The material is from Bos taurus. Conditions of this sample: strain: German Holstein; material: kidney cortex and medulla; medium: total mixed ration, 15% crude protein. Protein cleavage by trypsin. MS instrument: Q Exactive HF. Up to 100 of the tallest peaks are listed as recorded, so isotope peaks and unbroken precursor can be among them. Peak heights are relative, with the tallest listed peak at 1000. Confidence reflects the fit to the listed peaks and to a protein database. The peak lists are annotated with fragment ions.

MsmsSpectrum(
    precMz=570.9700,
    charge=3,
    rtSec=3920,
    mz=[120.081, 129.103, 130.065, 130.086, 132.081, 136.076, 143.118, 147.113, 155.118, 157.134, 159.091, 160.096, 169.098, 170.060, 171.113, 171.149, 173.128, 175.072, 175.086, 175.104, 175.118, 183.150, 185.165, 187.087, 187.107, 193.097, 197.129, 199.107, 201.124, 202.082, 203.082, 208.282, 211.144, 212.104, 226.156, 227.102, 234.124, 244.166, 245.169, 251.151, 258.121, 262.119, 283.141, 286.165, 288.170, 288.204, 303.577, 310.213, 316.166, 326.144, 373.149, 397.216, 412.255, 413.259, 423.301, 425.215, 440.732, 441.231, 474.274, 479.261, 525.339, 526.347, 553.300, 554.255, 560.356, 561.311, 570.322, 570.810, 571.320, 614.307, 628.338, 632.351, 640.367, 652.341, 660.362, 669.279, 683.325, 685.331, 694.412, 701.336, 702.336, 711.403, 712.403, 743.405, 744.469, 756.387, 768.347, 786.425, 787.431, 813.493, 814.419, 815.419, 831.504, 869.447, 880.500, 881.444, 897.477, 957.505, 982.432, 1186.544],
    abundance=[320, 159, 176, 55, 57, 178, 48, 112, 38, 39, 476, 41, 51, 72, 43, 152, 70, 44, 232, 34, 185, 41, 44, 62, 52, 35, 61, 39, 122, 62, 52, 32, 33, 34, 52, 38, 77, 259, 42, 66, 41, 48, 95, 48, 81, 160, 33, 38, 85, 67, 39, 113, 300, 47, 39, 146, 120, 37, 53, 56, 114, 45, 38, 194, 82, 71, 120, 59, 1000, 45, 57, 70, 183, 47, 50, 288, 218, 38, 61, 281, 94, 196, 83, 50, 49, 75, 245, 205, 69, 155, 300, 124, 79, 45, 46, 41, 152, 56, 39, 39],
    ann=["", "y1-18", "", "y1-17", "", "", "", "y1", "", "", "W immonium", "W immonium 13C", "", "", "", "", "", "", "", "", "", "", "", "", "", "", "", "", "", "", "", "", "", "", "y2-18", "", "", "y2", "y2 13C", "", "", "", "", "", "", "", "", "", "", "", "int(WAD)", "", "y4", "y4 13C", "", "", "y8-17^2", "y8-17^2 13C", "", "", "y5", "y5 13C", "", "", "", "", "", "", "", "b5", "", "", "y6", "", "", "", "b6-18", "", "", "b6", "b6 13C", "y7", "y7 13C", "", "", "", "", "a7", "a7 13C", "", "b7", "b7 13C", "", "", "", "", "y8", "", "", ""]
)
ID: AREAWSIWADIPAPK [0.99]
PTMs: none | Chemical formula: C80H119N21O21 | Explained intensity: 36% | Source protein: Alpha-aminoadipic semialdehyde dehydrogenase (ALDH7A1, A0A3S5ZP98) | Neutral mass: 1709.888 Da | Residues whose order the peaks leave open: A1-W5, P12-A13
Likely interfering peptide: LHPVILASIVDSYER (3+, m/z 571.32): y1 175.12, b2 251.15, y4 554.26, b5 560.36, y5 669.28, y6 768.35, b8 831.50